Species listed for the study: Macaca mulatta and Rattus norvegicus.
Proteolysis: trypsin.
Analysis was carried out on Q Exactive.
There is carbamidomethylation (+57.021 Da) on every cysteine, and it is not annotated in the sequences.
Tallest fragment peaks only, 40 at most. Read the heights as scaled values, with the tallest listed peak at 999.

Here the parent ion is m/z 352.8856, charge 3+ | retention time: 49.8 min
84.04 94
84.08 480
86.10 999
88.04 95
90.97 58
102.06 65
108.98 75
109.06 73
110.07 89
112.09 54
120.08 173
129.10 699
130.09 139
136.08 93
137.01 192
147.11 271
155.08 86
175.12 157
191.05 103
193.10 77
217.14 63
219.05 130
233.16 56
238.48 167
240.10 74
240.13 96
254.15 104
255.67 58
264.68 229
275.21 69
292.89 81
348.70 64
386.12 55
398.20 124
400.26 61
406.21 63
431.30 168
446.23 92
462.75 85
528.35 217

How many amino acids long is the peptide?
Residue count: 10.

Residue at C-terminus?
Lysine [K].

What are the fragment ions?
y1 +K at 147.11, y2 +K at 275.21, y4 +GV at 431.30, y5 +P at 528.35, y5^2+ at 264.68, y8^2+ +ASL at 400.26, y1-H2O at 129.10, y1-NH3 at 130.09, b2-H2O at 240.13, b4-H2O at 398.20, a1 at 102.06, int(PGV) at 254.15, immonium E-H2O at 84.04, immonium K-NH3 at 84.08, immonium L/I at 86.10

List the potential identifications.
EKASLPGVKK - 0.99

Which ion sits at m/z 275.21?
m/z 275.21 corresponds to y2, i.e. the last 2 residues (KK), charge 1+.

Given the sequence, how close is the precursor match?
Since the calculated m/z is 352.8852, the error works out to +1.0 ppm.